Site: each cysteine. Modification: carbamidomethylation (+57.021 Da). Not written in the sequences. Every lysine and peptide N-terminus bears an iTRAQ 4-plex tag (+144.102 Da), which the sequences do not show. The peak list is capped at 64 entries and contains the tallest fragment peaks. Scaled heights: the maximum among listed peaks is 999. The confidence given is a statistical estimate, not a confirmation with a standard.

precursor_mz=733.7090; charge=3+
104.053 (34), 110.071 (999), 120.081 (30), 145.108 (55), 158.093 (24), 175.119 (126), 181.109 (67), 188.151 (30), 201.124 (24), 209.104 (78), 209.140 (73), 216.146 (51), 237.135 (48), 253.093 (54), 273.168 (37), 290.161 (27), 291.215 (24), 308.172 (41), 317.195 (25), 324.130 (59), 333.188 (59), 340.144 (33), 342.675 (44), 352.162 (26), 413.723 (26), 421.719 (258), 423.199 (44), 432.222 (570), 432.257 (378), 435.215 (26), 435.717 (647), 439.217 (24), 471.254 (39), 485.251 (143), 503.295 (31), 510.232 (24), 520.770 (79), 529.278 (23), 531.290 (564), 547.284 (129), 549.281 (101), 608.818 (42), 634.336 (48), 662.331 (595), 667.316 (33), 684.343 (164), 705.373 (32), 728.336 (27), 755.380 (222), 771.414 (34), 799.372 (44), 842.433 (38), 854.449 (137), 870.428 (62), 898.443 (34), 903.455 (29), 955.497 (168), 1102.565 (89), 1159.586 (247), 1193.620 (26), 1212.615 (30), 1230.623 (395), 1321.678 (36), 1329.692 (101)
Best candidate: ATDVMAHVAGFTVAHDVSAR (almost certain, 99%)
Modifications: only the fixed ones | Molecular formula: C92[13C]3H151N28[15N]O29S | Calculated mass: 2198.1024 Da | Precursor mass error: +1.2 ppm | Explained intensity: 90% | Backbone bonds with an ion: 17 of 19 | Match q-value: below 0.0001 | From protein: Oxaloacetate tautomerase Fahd2a, mitochondrial (Fahd2a, Q3TC72) | Residues: 175-194 | Protein's organism: Mus musculus | Observed mass: 2198.105 Da
Identified fragments: 110.071 = immonium H, 435.717 = b7++, 662.331 = b5+, 432.222 = b3+, 531.290 = b4+, 1230.623 = y12+, 432.257 = y4+, 1159.586 = y11+, 755.380 = y7+, 955.497 = y9+, 684.343 = y6+, 485.251 = b8++, 854.449 = y8+, 547.284 = y5+, 175.119 = y1+, 1329.692 = y13+, 549.281 = b10++, 1102.565 = y10+, 520.770 = b9++, 209.104 = AH internal, 209.140 = HV-CO internal, 181.109 = AH-CO internal, 870.428 = b7+, 324.130 = AHD internal, 333.188 = y3+, 145.108 = cleaved tag, 253.093 = HD internal, 216.146 = b1+, 237.135 = HV internal, 634.336 = a5+, 342.675 = y6++, 423.199 = VAHD internal, 308.172 = AHV internal, 842.433 = a7+, 104.053 = immonium M, 340.144 = MAH internal, 667.316 = y6-NH3+, 503.295 = a4+, 188.151 = a1+, 120.081 = immonium F, 1212.615 = y12-H2O+, 352.162 = HDV internal, 317.195 = b2+, 158.093 = y1-NH3+, 201.124 = TV internal, 529.278 = y5-H2O+

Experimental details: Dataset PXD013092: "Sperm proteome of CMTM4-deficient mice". organism=Mus musculus. Experimental condition: material: sperm; itraq mix: Cmtm4 knockout and wild type. For digestion, trypsin was used. Data were collected on Q Exactive.